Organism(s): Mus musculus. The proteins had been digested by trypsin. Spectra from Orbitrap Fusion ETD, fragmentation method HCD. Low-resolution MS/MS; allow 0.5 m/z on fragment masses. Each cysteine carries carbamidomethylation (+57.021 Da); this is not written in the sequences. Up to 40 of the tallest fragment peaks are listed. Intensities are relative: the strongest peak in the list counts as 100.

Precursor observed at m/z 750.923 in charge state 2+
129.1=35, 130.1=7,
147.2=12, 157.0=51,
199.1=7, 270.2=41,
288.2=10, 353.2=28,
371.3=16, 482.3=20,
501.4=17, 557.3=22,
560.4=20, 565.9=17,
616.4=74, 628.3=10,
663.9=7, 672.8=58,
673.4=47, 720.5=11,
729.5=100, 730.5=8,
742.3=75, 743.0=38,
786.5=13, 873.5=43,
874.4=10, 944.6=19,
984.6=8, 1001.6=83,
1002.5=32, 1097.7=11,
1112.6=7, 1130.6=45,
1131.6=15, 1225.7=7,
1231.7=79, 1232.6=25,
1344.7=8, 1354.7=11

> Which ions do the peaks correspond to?
m/z 147.2: y1 +K
m/z 560.4: y4 +RQE
m/z 673.4: y5 +L
m/z 786.5: y6 +I
m/z 873.5: y7 +S
m/z 944.6: y8 +A
m/z 1001.6: y9 +G
m/z 501.4: y9²⁺
m/z 1130.6: y10 +E
m/z 565.9: y10²⁺
m/z 1231.7: y11 +T
m/z 616.4: y11²⁺
m/z 1344.7: y12 +I
m/z 672.8: y12²⁺
m/z 157.0: b1 +[Carbamyl]-I
m/z 270.2: b2 +I
m/z 371.3: b3 +T
m/z 557.3: b5 +EG
m/z 628.3: b6 +A
m/z 1097.7: b10
m/z 1225.7: b11 +Q
m/z 1354.7: b12 +E
m/z 984.6: y9-NH3
m/z 1112.6: y10-H2O
m/z 663.9: y12-H2O²⁺
m/z 353.2: b3-H2O
m/z 482.3: b4-H2O
m/z 129.1: a1
m/z 742.3: prec-H2O²⁺
m/z 874.4: y7+i
m/z 1002.5: y9+i
m/z 1131.6: y10+i
m/z 1232.6: y11+i

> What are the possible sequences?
{"[Carbamyl]-IITEGASILRQEK": "90%"}

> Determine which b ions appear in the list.
b1, b2, b3, b5, b6, b10, b11 and b12.

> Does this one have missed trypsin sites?
Missed cleavages: 1; C-terminal to R10.

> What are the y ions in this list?
y1, y4, y5, y6, y7, y8, y9, y10, y11 and y12.

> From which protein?
Protein phosphatase 3 catalytic subunit alpha (Ppp3ca, P63328), residues 64 to 76.